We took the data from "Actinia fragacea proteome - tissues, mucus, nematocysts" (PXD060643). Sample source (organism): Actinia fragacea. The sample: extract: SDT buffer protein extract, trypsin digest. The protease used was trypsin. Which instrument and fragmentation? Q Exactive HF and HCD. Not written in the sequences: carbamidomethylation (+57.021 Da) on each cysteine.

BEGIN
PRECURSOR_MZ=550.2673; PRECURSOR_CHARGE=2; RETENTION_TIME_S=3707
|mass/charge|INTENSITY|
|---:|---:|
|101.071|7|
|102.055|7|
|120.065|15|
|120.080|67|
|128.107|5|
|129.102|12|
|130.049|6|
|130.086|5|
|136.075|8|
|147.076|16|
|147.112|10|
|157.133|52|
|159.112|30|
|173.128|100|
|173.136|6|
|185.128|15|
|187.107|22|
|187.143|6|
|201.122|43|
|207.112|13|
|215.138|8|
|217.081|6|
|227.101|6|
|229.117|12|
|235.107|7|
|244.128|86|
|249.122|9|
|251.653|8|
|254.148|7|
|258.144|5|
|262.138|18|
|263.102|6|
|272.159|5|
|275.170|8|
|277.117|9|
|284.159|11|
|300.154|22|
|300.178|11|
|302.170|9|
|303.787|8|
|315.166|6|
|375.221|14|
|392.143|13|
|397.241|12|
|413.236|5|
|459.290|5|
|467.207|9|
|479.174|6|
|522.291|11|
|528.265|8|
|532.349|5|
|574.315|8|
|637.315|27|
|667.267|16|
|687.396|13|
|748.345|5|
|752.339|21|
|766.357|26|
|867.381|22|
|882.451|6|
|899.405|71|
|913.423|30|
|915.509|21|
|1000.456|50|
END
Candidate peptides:
* VSFEDFLDK: 99%
Modified residues: none
Chemical formula: C51H74N10O17
Error: -3.0 ppm
Intensity explained: 39%
Backbone bonds with an ion: 8 of 8
Order taken from the database: none
Fragment matches:
  102.06 imm E
  120.08 imm F
  129.10 y1-H2O
  130.09 y1-NH3
  147.11 y1
  159.11 a2
  187.11 b2
  244.13 y2-H2O
  262.14 y2
  375.22 y3
  392.14 int. FED
  479.17 int. SFED
  522.29 y4
  637.32 y5
  748.35 y6-H2O
  766.36 y6
  913.42 y7
  1000.46 y8